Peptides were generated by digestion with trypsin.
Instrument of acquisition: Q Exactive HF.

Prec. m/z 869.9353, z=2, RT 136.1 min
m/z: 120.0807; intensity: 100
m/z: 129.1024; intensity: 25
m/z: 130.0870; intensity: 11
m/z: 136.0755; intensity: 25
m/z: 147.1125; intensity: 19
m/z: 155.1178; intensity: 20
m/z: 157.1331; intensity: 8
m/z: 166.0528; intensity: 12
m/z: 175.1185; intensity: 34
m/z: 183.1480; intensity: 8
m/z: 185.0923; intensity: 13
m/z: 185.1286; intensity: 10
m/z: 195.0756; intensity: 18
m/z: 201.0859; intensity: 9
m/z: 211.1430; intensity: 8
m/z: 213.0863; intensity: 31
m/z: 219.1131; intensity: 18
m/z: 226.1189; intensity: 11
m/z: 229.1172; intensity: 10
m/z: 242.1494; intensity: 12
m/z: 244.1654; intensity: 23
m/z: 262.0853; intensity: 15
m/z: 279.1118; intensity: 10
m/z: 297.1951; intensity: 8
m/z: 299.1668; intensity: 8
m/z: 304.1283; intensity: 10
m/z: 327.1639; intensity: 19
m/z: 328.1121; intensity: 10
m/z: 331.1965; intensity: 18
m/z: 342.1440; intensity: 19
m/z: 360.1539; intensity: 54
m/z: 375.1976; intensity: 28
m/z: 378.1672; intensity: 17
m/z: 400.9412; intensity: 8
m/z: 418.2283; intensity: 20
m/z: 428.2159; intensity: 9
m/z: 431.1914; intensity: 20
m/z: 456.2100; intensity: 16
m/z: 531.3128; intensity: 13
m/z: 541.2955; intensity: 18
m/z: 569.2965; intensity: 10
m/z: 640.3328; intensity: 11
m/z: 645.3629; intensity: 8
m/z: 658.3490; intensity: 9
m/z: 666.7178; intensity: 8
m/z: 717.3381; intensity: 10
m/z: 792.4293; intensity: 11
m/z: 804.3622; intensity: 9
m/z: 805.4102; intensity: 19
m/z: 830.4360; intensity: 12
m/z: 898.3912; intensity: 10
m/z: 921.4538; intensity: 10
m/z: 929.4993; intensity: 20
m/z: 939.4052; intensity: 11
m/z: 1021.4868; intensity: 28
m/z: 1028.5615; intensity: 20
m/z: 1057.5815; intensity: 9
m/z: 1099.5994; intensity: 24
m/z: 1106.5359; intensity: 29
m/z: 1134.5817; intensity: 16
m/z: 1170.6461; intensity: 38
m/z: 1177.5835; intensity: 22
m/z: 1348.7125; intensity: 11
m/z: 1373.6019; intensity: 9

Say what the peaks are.
147.1125 y1 | 244.1654 y2 | 331.1965 y3 | 418.2283 y4 | 531.3128 y5 | 645.3629 y6 | 792.4293 y7 | 921.4538 y8 | 1106.5359 y10 | 1177.5835 y11 | 805.4102 y15(2+) | 378.1672 b3 | 129.1024 y1-H2O | 130.0870 y1-NH3 | 213.0863 b2-H2O | 360.1539 b3-H2O | 431.1914 b4-H2O | 242.1494 int(LAG) | 120.0807 imm(F)

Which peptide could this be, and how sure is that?
ETFALAGQEFNLSSPK
Probability correct: 99%
Further peaks fit a co-eluting peptide: M[Oxidation]NQTLLSEFGSPLER (2+, m/z 869.43): 175.1185 y1 | 262.0853 b2 | 658.3490 y6 | 1021.4868 y9 | 1134.5817 y10 | 1348.7125 y12